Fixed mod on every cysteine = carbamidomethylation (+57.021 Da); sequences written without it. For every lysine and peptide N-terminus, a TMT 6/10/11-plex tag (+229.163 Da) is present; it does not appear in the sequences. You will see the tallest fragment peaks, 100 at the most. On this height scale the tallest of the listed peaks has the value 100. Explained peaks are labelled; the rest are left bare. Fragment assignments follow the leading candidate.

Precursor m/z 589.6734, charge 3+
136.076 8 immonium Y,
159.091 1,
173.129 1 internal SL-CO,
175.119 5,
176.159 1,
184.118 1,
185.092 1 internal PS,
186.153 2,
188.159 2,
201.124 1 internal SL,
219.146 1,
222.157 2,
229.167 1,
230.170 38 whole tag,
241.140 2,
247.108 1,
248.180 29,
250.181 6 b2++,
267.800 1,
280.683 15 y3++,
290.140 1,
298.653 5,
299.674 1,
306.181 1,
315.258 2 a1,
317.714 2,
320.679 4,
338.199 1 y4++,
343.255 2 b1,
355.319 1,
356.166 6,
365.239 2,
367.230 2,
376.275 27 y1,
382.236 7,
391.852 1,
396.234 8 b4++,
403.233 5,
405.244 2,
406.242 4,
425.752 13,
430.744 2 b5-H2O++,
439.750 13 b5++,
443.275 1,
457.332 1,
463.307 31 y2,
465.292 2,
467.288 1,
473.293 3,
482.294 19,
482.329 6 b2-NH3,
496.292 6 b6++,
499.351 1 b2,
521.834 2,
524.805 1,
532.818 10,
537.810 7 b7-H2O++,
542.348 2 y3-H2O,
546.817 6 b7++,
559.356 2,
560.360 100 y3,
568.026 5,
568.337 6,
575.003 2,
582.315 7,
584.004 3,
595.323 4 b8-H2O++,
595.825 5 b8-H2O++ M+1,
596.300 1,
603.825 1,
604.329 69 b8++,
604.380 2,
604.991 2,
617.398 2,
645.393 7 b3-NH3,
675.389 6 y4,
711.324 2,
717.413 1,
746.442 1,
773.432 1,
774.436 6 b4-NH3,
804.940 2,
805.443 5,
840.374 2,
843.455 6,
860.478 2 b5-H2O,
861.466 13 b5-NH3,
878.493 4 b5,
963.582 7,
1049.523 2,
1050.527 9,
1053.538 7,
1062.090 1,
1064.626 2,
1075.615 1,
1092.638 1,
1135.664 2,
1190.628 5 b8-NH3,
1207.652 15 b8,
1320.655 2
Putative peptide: IRYESLTDPSK
Match probability: 0.99
Other possibilities: none found
Mods: only the fixed ones; Calculated mass: 1765.9980 Da; Precursor error: +0.2 ppm; Matched intensity: 64%; Bonds covered: 9 of 10; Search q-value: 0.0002; Order taken from the database: Y3-E4

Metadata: Sample species: Homo sapiens. The digest was prepared with trypsin. Fragmentation was carried out by HCD, with Q Exactive as the instrument.